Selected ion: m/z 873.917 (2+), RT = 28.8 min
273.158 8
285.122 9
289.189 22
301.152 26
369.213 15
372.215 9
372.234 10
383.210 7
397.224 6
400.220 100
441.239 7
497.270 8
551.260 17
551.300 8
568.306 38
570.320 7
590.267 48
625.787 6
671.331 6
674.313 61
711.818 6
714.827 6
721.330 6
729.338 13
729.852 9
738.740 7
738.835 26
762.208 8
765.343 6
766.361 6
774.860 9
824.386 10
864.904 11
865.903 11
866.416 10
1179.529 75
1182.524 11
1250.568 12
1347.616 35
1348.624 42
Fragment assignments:
ion	m/z
y5	551.260
y11	1179.529
y11++	590.267
y12	1250.568
y12++	625.787
y13	1347.616
y13++	674.313
y16++	824.386
b4	400.220
b5	497.270
b6	568.306
y14-H2O++	729.338
y15-NH3++	765.343
p-H2O++	864.904
internal TAQ	301.152
y13 iso1	1348.624
Shortlist:
#1 VTAQPAPSSEDLSMASR - 0.90
Chemical formula: C71H119N21O28S
Calculated monoisotopic mass: 1745.8254 Da
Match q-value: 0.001
Observed mass: 1745.819 Da

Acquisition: The digesting enzyme was trypsin. Run on maXis.